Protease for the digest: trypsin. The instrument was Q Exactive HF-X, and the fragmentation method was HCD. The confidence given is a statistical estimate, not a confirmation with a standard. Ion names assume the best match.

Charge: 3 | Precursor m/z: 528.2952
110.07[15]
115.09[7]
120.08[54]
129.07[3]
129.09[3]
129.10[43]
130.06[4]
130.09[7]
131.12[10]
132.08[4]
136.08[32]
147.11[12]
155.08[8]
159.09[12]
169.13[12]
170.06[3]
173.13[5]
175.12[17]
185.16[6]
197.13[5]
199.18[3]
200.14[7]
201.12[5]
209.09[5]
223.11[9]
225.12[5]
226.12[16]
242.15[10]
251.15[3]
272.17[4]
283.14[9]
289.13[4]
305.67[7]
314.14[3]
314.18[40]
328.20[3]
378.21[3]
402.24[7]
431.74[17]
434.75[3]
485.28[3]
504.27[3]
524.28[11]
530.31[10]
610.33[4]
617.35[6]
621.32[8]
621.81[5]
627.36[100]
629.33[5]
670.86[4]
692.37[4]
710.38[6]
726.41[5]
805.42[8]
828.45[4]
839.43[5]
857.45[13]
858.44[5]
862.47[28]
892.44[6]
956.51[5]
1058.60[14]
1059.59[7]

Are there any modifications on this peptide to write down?
None.

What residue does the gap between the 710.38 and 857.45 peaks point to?
A gap of 147.07 fits phenylalanine (F), residue mass 147.07.

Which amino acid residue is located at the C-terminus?
That is arginine (R).

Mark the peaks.
120.08 imm. F | 169.13 internal-VP-28 | 175.12 y1 | 197.13 internal-VP | 200.14 b2 | 226.12 internal-QP | 242.15 internal-QI | 305.67 y5-17^2+ | 314.18 y5^2+ | 328.20 b3 | 402.24 y3 | 530.31 y4 | 610.33 y5-17 | 627.36 y5 | 692.37 y12^2+ | 710.38 b7 | 839.43 b8-18 | 857.45 b8 | 956.51 b9

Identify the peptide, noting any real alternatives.
#1 AKQPPSTFVPQINR - almost certain, 99%

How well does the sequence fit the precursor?
Computed m/z 528.2949, giving +0.7 ppm error.